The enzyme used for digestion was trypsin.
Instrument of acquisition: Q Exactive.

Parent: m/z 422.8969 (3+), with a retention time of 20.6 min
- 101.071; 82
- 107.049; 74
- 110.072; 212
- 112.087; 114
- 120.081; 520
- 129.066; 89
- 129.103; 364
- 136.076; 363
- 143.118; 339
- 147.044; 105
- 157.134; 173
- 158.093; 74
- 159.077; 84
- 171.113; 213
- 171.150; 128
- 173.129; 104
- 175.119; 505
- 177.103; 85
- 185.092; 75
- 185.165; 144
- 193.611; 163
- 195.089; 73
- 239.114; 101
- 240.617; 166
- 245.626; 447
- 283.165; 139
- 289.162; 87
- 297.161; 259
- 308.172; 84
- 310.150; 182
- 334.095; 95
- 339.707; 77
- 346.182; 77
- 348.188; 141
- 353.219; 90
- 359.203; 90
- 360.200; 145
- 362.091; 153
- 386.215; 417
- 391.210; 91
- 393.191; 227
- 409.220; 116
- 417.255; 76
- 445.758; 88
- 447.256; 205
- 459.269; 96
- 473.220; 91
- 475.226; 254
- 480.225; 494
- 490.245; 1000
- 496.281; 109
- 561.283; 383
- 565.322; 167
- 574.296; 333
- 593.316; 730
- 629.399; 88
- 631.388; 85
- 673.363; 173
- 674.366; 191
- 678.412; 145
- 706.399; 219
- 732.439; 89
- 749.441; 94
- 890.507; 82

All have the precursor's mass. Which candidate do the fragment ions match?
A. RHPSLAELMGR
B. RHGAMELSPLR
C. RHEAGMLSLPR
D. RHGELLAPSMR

(D)

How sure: confident
Fragment ions:
mz,ion
490.245,y4
593.316,b5
175.119,y1
245.626,y4(2+)
561.283,y5
297.161,b5(2+)
393.191,y3
706.399,b6
110.072,Imm-H
674.366,y6
565.322,a5
240.617,b4(2+)
112.087,Imm-R-NH3
473.220,y4-NH3
185.092,internal-PS
158.093,y1-NH3
Likely co-fragmented peptide: HGLTPDGQVGQR, 3+, precursor 422.22. Ions: b2 195.089, b3 308.172, y3 360.200, b4 409.220, y4 459.269